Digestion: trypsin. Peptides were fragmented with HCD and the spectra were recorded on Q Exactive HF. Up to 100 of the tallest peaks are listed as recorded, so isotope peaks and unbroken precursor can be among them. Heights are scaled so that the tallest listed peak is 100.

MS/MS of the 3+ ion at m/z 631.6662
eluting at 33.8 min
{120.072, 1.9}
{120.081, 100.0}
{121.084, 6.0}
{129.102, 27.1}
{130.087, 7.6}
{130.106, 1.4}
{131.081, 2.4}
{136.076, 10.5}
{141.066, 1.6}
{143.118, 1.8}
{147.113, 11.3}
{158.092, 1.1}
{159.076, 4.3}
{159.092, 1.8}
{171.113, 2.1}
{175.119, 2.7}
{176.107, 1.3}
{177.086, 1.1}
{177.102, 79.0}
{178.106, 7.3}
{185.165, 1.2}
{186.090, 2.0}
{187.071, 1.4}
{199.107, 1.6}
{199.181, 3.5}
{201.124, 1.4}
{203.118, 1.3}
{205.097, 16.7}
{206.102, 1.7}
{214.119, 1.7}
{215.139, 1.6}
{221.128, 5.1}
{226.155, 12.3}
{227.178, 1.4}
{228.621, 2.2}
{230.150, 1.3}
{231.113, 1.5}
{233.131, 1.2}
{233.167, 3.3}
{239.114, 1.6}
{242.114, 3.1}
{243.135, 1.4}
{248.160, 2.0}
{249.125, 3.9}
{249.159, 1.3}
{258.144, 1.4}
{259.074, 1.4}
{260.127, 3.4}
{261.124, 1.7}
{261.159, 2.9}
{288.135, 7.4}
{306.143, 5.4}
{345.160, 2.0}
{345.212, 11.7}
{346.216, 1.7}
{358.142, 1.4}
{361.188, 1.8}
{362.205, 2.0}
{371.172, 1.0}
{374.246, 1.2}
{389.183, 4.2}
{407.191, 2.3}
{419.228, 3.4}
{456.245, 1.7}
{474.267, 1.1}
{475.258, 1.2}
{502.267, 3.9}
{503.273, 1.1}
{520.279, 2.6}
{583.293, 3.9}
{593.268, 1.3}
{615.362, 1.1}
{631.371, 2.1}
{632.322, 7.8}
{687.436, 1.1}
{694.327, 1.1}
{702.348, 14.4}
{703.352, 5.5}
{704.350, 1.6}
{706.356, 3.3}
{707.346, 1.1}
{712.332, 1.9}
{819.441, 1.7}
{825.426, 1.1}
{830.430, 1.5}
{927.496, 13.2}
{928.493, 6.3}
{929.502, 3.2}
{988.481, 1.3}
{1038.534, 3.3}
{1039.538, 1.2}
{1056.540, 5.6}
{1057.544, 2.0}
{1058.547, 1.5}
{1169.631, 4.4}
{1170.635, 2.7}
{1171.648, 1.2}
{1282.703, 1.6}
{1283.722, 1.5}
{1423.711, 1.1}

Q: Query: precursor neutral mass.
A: The neutral mass is 1891.977 Da, from (m/z − 1.00728) × 3.

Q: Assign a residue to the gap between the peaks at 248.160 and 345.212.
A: The residue mass of proline (P) is 97.053, which matches the gap of 97.052.

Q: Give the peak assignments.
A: 120.081 = Imm-F; 121.084 = Imm-F M+1; 129.102 = y1-H2O; 130.087 = y1-NH3; 130.106 = y1-H2O M+1; 131.081 = int TG-CO; 141.066 = int TG-H2O; 147.113 = y1; 159.076 = int TG; 171.113 = int PT-CO; 177.102 = a2; 178.106 = a2 M+1; 199.107 = int PT; 205.097 = b2; 206.102 = b2 M+1; 215.139 = int IE-CO; 221.128 = int FT-CO; 226.155 = int PK; 228.621 = y4-H2O 2+; 230.150 = y2-H2O; 231.113 = int FT-H2O; 233.167 = int FL-CO; 243.135 = int IE; 248.160 = y2; 249.125 = int FT; 261.159 = int FL; 288.135 = b3-H2O; 306.143 = b3; 345.160 = b4-H2O; 345.212 = y3; 346.216 = y3 M+1; 358.142 = int PME; 362.205 = int TFL; 374.246 = int FLI; 407.191 = int FTGT; 419.228 = int GTFL; 456.245 = y4-H2O; 583.293 = int PKPME; 593.268 = b6-H2O; 702.348 = y6; 703.352 = y6 M+1; 704.350 = y6 M+2; 706.356 = b7-H2O; 819.441 = b8-H2O; 830.430 = y7; 927.496 = y8; 928.493 = y8 M+1; 929.502 = y8 M+2; 1038.534 = y9-H2O; 1039.538 = y9-H2O M+1; 1056.540 = y9; 1057.544 = y9 M+1; 1058.547 = y9 M+2; 1169.631 = y10; 1170.635 = y10 M+1; 1171.648 = y10 M+2; 1282.703 = y11

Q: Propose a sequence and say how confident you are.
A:
1) GFTGTFLIEPKPMEPTK, 98%

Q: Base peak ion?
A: m/z 120.081 is labelled Imm-F, which refers to the immonium ion of phenylalanine.

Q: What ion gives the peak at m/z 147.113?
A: m/z 147.113 is due to y1, that is, the last residue (K), charge 1+.

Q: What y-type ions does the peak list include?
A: y1, y2, y3, y6, y7, y8, y9, y10 and y11.

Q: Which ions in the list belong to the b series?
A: b2 and b3.